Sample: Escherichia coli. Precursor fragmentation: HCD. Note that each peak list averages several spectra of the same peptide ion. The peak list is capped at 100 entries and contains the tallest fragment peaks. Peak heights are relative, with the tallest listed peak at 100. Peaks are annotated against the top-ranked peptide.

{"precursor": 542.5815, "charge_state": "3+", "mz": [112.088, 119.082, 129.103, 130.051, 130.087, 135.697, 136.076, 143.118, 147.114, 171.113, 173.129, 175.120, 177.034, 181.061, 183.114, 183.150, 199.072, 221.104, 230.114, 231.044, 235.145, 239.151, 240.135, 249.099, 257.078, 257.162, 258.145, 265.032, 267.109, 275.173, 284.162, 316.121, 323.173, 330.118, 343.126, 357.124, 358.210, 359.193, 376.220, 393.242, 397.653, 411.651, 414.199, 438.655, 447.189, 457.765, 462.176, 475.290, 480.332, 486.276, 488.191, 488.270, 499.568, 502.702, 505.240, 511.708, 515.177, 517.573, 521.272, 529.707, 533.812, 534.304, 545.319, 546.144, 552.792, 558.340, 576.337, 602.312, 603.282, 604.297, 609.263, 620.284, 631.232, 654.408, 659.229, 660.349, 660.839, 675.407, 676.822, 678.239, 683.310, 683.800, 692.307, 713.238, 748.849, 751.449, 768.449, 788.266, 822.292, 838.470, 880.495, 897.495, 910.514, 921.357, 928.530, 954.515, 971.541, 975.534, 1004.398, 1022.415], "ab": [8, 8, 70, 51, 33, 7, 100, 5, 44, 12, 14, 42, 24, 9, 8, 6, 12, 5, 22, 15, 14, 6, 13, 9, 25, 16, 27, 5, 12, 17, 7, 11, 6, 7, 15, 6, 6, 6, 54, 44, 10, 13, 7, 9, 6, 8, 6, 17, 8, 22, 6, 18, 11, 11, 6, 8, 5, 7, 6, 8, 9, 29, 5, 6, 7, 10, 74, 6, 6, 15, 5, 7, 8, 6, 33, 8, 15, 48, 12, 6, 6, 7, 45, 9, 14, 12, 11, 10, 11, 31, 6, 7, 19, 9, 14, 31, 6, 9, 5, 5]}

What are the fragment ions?
y1 +K = 147.114; y2 +Q = 275.173; y3 +T = 376.220; y4 +V = 475.290; y5 +T = 576.337; y6 +V = 675.407; y7 +Y = 838.470; y8 +H = 975.534; y8(2+) = 488.270; y9(2+) +E = 552.792; y1-18 = 129.103; y1-17 = 130.087; y2-18 = 257.162; y2-17 = 258.145; y3-18 = 358.210; y3-17 = 359.193; Imm-Y = 136.076

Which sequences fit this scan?
IC(+305.07)EHYVTVTQK 0.99

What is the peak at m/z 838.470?
m/z 838.470 is identified as y7, representing the last 7 residues (YVTVTQK), charge 1+.